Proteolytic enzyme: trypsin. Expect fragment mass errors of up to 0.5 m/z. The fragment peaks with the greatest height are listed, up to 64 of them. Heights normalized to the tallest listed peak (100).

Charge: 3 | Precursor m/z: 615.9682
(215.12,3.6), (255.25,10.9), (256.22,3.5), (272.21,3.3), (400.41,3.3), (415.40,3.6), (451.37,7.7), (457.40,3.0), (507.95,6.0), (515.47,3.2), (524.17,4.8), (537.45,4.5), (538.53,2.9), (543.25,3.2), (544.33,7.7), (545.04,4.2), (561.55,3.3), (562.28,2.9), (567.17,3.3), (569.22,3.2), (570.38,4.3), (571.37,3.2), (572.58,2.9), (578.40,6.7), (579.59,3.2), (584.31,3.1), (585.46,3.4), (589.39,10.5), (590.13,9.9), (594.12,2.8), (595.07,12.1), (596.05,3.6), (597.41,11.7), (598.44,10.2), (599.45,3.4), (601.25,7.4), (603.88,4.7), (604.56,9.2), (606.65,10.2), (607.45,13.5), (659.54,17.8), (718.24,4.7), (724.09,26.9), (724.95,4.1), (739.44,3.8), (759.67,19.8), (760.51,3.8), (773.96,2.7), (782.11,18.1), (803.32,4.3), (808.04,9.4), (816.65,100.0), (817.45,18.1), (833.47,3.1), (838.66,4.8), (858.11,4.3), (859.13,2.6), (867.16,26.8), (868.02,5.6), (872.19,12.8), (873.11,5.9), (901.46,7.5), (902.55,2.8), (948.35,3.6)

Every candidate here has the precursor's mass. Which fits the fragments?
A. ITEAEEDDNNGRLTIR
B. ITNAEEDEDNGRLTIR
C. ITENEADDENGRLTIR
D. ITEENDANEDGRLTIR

B.

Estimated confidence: 0.99
Matched peaks: b2 215.12, y9^2+ 537.45, y10^2+ or b11^2+ 595.07, y11^2+ 659.54, y12^2+ 724.09, y13^2+ 759.67, y14^2+ 816.65, y15^2+ 867.16